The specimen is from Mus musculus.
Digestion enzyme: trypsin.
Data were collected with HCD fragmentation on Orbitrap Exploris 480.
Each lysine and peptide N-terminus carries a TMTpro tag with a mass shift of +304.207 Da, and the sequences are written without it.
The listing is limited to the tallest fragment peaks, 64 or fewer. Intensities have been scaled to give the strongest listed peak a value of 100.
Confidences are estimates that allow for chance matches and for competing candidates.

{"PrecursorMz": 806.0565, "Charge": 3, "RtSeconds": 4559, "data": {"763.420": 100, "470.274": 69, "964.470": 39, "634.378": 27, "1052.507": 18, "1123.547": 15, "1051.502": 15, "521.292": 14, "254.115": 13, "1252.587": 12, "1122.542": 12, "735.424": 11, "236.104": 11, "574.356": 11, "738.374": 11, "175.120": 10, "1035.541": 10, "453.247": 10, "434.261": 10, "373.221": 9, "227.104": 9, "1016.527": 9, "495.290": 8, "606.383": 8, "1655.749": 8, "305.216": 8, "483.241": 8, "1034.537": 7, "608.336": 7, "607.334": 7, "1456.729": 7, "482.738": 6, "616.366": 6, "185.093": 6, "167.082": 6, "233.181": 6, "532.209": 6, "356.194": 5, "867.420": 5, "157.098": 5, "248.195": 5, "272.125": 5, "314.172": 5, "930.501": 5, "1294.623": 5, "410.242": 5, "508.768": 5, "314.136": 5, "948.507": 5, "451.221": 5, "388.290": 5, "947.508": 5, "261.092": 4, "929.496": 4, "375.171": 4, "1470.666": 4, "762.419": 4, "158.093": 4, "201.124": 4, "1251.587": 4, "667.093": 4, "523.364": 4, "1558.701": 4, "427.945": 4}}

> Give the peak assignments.
157.098: internal PS-CO, 158.093: y1-NH3, 167.082: internal PS-H2O, 175.120: y1, 185.093: internal PS, 201.124: internal SL, 227.104: internal EP, 254.115: internal PSS-H2O, 261.092: internal ME, 272.125: internal PSS, 305.216: intact tag, 314.136: internal EPS, 356.194: y3-NH3, 373.221: y3, 434.261: b1, 453.247: y4-NH3, 470.274: y4, 482.738: y8^2+, 483.241: y8^2+ 13C, 521.292: b2, 532.209: internal PSSME, 606.383: a3, 607.334: y5, 616.366: b3-H2O, 634.378: b3, 735.424: a4, 738.374: y6, 763.420: b4, 867.420: y7, 929.496: b6-H2O, 947.508: b6, 948.507: b6 13C, 964.470: y8, 1016.527: b7-H2O, 1034.537: b7, 1051.502: y9, 1052.507: y9 13C, 1122.542: y10, 1123.547: y10 13C, 1251.587: y11, 1294.623: b9

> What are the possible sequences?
{"ESLEPSSMEASPEMHPPTR": "confident"}

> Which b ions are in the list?
b1, b2, b3, b4, b6, b7 and b9.

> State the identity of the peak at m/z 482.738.
The signal at m/z 482.738 is annotated y8^2+: the last 8 residues (PEMHPPTR), charge 2+.

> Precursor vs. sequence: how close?
Theoretical m/z = 806.0530, thus error = +4.4 ppm.